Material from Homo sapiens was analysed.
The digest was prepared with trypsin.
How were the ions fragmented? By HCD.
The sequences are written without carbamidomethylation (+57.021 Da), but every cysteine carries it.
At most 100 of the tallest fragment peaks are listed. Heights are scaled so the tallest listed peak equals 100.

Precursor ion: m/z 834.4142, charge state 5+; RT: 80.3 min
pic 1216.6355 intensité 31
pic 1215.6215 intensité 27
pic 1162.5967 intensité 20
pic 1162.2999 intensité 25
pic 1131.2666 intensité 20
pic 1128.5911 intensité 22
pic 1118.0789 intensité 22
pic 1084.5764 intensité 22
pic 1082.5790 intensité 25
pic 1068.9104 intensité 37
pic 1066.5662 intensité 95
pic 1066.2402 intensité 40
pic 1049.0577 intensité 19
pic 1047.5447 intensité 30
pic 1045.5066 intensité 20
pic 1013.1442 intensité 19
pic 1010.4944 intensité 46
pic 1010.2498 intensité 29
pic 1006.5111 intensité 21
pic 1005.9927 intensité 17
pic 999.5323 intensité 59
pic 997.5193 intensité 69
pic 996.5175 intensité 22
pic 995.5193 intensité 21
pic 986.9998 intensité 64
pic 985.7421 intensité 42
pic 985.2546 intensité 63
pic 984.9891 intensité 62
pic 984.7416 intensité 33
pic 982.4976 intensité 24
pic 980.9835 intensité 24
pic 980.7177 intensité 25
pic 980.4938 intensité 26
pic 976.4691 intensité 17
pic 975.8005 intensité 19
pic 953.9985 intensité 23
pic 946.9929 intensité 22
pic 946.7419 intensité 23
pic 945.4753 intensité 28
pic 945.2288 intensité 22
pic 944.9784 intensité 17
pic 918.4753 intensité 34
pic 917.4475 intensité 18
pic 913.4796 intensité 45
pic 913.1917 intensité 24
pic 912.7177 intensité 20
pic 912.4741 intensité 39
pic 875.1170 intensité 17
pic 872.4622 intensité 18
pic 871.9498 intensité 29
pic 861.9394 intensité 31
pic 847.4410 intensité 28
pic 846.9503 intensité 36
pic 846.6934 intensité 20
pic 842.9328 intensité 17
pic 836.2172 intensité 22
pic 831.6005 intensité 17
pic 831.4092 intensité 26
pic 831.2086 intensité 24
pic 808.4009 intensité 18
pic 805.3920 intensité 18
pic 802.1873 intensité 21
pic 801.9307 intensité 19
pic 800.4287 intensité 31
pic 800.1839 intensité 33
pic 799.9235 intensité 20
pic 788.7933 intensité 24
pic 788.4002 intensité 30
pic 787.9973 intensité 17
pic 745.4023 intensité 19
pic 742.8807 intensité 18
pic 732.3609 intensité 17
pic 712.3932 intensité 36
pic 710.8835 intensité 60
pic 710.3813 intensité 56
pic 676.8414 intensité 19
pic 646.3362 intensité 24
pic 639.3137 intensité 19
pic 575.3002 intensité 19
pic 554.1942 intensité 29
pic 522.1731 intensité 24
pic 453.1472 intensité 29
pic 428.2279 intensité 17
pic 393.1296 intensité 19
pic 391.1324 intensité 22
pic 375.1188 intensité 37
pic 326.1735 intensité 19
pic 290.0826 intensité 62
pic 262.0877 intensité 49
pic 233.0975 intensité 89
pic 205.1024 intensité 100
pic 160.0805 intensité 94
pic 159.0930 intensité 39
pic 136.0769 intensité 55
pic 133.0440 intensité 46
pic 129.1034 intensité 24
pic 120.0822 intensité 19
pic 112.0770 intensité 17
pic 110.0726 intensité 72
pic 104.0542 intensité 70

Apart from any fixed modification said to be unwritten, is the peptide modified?
None.

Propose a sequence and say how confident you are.
MTCEYTWPNHLLGSDKAAVSALLEQHGLQGDVAFGHSK
ID confidence: 0.99
Other candidates: none in contention

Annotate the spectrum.
104.05 imm(M), 110.07 imm(H), 120.08 imm(F), 129.10 y1-H2O, 133.04 imm(C(cam)), 136.08 imm(Y), 159.09 imm(W), 205.10 a2, 233.10 b2, 375.12 b3-H2O, 391.13 internal-TCE, 393.13 b3, 428.23 y4, 453.15 internal-CEY, 522.17 b4, 554.19 internal-TCEY, 575.30 y5, 646.34 y6, 676.84 y13²⁺, 732.36 y14-NH3²⁺, 745.40 y7, 788.00 y36⁵⁺, 805.39 y15²⁺, 861.94 y16²⁺, 912.47 y27³⁺, 917.45 y9, 918.48 y17²⁺, 944.98 y18-H2O²⁺, 945.48 y18-NH3²⁺, 954.00 y18²⁺, 997.52 y19²⁺, 1045.51 y10, 1066.24 y31³⁺, 1066.57 y31³⁺ 13C, 1082.58 y21²⁺, 1118.08 y22²⁺, 1215.62 y12, 1216.64 y12 13C